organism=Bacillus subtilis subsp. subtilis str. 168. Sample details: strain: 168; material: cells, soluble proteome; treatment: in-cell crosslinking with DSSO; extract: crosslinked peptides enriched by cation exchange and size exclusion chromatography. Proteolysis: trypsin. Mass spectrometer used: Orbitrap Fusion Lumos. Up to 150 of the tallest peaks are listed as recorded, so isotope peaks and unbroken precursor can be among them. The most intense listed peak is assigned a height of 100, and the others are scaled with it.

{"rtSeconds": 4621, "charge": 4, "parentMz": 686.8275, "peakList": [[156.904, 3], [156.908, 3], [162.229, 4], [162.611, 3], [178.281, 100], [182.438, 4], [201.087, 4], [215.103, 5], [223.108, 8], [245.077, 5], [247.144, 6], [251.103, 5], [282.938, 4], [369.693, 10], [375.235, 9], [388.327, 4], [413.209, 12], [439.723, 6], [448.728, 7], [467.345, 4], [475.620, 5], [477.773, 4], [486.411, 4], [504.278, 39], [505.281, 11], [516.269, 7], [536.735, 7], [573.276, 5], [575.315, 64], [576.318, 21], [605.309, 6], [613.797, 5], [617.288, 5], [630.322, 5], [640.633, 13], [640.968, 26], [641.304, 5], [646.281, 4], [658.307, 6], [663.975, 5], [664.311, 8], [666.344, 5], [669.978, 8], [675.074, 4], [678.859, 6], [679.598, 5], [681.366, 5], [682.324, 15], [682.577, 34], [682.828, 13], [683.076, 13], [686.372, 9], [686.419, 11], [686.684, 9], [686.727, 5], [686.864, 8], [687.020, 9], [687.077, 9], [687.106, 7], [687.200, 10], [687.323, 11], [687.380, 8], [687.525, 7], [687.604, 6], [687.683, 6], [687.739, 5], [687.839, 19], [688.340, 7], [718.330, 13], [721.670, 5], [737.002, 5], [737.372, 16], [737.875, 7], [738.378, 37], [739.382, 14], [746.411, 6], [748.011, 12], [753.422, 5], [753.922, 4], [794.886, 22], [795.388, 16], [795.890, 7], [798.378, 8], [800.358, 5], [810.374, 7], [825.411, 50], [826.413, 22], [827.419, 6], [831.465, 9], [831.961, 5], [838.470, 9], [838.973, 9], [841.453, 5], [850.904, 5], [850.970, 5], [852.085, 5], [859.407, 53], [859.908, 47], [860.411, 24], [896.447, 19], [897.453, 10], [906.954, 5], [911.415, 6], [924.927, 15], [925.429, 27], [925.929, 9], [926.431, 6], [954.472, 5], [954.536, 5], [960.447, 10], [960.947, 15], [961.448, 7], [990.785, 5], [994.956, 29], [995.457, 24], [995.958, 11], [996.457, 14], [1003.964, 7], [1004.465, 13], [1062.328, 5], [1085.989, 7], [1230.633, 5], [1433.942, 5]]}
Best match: VFIHKDQYDEVVDEMASYAESLR
How sure: 99%
Modifications: none
Elemental formula: C121H182N30O41S
Intensity explained: 62%
Cleavages seen: 11 of 22
Protein match: Putative aldehyde dehydrogenase DhaS (dhaS, O34660)
Protein positions: 306-328
Precursor neutral mass: 2743.281 Da
Labelled peaks: y5+ (575.32), b14++ (859.41), y7+ (825.41), b14++ isotope (859.91), y4+ (504.28), y6+ (738.38), precursor-NH3++++ (682.58), b17-H2O++ (994.96), b15++ isotope (925.43), b16+++ isotope (640.97), b17-H2O++ isotope (995.46), b14++ 2nd isotope (860.41), y7+ isotope (826.41), b13++ (794.89), y5+ isotope (576.32), y8+ (896.45), b12++ (737.37), b13++ isotope (795.39), precursor-H2O++++ (682.32), b16++ isotope (960.95), b15++ (924.93), y6+ isotope (739.38), b17-H2O++ 3rd isotope (996.46), precursor-NH3++++ isotope (682.83), b16+++ (640.63), precursor-NH3++++ 2nd isotope (683.08), b17++ isotope (1004.47), y7++ (413.21), y4+ isotope (505.28), b17-H2O++ 2nd isotope (995.96), y6++ (369.69), y8+ isotope (897.45), b16++ (960.45), b15++ 2nd isotope (925.93), y3+ (375.24), int(SY-CO) (223.11), b16++ 2nd isotope (961.45), b8++ (516.27), b17++ (1003.96), y8++ (448.73), b13++ 2nd isotope (795.89), b12++ isotope (737.88), y7+ 2nd isotope (827.42), b15++ 3rd isotope (926.43), b2+ (247.14), y8-H2O++ (439.72), b14+++ (573.28), int(VD) (215.10), int(SY) (251.10), b16+++ 2nd isotope (641.30), int(DE) (245.08), int(AE) (201.09)